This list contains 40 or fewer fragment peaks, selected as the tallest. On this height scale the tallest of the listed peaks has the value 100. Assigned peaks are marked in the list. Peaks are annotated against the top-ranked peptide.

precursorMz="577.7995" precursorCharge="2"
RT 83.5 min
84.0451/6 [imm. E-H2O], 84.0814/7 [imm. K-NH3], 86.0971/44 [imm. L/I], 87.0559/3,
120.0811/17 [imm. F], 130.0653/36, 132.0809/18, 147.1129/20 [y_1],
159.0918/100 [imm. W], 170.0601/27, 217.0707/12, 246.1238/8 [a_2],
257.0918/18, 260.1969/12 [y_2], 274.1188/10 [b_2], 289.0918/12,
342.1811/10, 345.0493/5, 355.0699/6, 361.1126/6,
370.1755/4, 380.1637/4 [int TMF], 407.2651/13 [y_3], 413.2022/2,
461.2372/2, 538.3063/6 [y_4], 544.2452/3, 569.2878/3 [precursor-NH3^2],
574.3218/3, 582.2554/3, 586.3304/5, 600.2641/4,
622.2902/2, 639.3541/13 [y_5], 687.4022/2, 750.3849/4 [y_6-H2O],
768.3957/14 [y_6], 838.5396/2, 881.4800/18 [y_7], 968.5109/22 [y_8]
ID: WSLETMFLK (0.99)
Mods: none; Monoisotopic mass: 1153.5842 Da; Species: Mus musculus; Precursor neutral mass: 1153.584 Da; Residues whose order the peaks leave open: none

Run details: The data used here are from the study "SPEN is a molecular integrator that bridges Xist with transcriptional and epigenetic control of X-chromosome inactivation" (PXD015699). The sample analysed here came from Mus musculus. Experimental condition: material: nuclear extract; extract: GFP-trap immunoprecipitate. Enzyme used for proteolysis: trypsin. Recorded with HCD fragmentation (instrument: Q Exactive HF-X).